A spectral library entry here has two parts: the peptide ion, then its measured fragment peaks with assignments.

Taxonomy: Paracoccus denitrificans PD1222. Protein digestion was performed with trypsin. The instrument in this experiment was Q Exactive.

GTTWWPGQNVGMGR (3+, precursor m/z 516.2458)
420.20=100 [y4],
159.09=53 [Imm-W],
201.12=32,
633.31=24 [y6],
229.12=22,
802.48=19,
458.23=17 [y9++],
169.13=17,
397.18=16 [int PGQN],
818.39=16 [y8],
519.27=16 [y5],
130.07=15,
915.45=15 [y9],
242.11=14 [b3-H2O],
175.12=14 [y1],
288.13=13 [int TW],
283.14=13 [int PGQ],
120.08=13,
232.14=12 [y2],
110.07=11,
147.11=11,
218.15=11,
129.10=10,
215.11=10 [y2-NH3],
260.14=9 [y5++],
170.06=9,
197.13=9,
155.08=9 [int PG],
358.16=8,
131.08=8 [a2],
931.52=8,
689.39=8,
363.18=7 [y3],
428.19=7 [b4-H2O],
172.11=7,
130.09=7,
158.09=6 [y1-NH3],
616.29=6 [y6-NH3],
765.39=6,
132.08=6,
214.10=6,
761.37=6 [y7],
299.17=6,
385.17=6,
652.30=6,
159.08=6 [b2],
380.16=6,
113.07=5,
403.18=5 [y4-NH3],
186.12=5 [int NV-CO],
801.48=5,
744.35=5 [y7-NH3],
654.35=4,
596.26=4,
472.25=4,
410.18=4,
214.12=4 [int NV],
418.21=4,
449.71=4 [y9-NH3++],
219.15=4,
503.22=4,
496.25=4 [int PGQNV],
422.20=4,
898.42=4 [y9-NH3]
ID confidence: secure

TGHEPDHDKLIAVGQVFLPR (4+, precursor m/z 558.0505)
532.32=100 [y4],
631.39=37 [y5],
272.17=32 [y2],
385.26=25 [y3],
173.13=25,
201.12=21,
425.18=21 [b4],
296.14=18 [b3],
255.15=17 [y2-NH3],
175.12=17 [y1],
799.44=13 [y7-NH3],
186.09=13 [int GQ],
673.42=11,
816.46=11,
657.83=10 [b12++],
916.46=10,
233.16=10 [int FL-CO],
185.16=9,
340.15=8,
240.13=8,
800.43=8,
267.11=7 [int HE],
902.50=7,
707.86=7 [b13++ iso1],
229.12=6,
707.36=6 [b13++],
213.16=4,
157.13=4,
358.16=4,
565.77=4 [b10++],
187.14=4,
330.17=4,
183.11=4,
799.90=4 [b15++],
397.18=3 [a4],
885.45=3,
219.15=3 [int VF-CO],
215.14=3,
689.35=3,
602.39=3,
261.16=3 [int FL],
742.42=3,
171.11=3 [int AV],
199.18=3,
159.08=3 [b2],
158.09=3 [y1-NH3],
735.87=3 [b14++],
786.50=3,
244.17=3,
243.13=2,
607.29=2,
1384.66=2,
225.12=2,
432.26=2,
443.79=2,
288.20=2,
589.32=2,
159.09=2,
564.75=2,
247.14=2 [int VF],
239.11=2 [int HE-CO],
183.15=2,
227.97=2,
317.22=2
ID confidence: secure